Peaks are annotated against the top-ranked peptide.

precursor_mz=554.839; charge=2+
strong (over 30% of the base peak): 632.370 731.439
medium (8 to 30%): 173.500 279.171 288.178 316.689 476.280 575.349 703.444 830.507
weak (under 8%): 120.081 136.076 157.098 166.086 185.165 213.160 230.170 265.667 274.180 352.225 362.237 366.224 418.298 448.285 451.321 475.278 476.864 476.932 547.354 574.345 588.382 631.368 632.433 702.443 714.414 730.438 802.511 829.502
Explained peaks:
immonium F 120.081
internal VG 157.098
y1 166.086
internal VL-CO 185.165
internal VL 213.160
y2 279.171
b1 362.237
a2 448.285
b2 476.280
a3 547.354
b3 575.349
b4 632.370
a5 703.444
b5-NH3 714.414
b5 731.439
a6 802.511
b6 830.507
Peptide call: (+304.21)-GNVGVVLF
Certainty: very high
Could also be: n/a
Modifications: a TMTpro tag on the N-terminus; Elemental formula: C46[13C]7H86N10[15N]2O13; Theoretical neutral mass: 1107.6613 Da; Share of listed intensity explained: 79%; Bond coverage: 7 of 7; From protein: Deoxyuridine 5'-triphosphate nucleotidohydrolase (Dut, Q9CQ43); Order taken from the database: none

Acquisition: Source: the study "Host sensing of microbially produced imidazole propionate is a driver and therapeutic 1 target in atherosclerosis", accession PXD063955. Source species: Mus musculus. The protease used was trypsin. MS2 spectra: HCD, acquired on Orbitrap Fusion.